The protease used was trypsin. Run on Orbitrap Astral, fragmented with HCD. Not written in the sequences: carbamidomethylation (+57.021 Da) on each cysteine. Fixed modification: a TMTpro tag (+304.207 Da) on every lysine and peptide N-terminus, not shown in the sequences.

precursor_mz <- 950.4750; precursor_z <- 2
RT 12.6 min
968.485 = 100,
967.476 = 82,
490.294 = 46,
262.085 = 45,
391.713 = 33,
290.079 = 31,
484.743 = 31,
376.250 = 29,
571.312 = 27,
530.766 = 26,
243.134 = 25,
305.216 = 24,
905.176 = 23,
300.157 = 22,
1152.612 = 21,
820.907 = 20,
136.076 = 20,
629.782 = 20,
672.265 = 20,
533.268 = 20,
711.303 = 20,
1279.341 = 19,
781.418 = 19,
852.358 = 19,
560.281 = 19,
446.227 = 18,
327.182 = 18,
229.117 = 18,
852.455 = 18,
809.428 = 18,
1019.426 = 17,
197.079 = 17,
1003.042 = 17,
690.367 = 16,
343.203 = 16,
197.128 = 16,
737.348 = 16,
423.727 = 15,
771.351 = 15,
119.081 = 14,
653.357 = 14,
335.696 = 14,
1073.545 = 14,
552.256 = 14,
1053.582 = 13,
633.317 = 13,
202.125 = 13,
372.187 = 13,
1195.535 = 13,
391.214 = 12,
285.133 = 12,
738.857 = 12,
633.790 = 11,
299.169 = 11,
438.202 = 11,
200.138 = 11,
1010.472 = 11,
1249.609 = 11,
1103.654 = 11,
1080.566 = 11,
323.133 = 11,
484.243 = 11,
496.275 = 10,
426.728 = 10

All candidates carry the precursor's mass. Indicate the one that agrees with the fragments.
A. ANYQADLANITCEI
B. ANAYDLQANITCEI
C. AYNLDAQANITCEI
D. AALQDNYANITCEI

A (ANYQADLANITCEI). Looking at matched b and y ions, we get 7 for A, 3 for B, 3 for C and 2 for D.

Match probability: 99%
Labelled peaks: Imm-Y (136.076), y2-H2O (243.134), int(LAN) (299.169), int(ADL) (300.157), intact tag (305.216), b1 (376.250), b2 (490.294), b3 (653.357), b4 (781.418), b5 (852.455), b6 (967.476), b6 iso1 (968.485), b7 (1080.566)